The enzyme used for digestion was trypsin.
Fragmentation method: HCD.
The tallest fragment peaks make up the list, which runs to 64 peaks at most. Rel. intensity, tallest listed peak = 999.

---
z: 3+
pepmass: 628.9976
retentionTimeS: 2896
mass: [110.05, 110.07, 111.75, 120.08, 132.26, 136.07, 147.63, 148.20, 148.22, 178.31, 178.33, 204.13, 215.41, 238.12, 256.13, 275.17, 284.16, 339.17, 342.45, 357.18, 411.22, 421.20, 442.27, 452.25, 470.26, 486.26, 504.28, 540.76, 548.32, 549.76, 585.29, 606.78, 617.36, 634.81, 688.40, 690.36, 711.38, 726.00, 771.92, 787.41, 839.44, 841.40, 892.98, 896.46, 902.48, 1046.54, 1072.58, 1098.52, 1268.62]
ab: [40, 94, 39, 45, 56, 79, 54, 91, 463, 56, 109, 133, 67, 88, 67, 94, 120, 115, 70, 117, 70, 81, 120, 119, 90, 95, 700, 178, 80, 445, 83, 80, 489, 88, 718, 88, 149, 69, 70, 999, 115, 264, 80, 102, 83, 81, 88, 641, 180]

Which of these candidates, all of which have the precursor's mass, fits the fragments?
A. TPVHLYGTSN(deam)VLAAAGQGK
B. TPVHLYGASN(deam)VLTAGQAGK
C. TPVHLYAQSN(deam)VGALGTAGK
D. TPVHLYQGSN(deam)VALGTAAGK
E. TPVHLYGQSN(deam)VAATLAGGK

D, peptide TPVHLYQGSN(deam)VALGTAAGK. b and y ions with a match: 3 for A, 6 for B, 7 for C, 15 for D and 11 for E.

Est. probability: 98%
Annotation:
imm H	110.07
imm Y	136.07
y2	204.13
y3	275.17
b7-H2O 2+	411.22
y6-H2O	486.26
y6	504.28
b10-H2O 2+	540.76
b5	548.32
b10 2+	549.76
y7	617.36
b12 2+	634.81
y8	688.40
b6	711.38
b7	839.44
b8	896.46
y10	902.48
y12	1046.54
b10	1098.52
b12	1268.62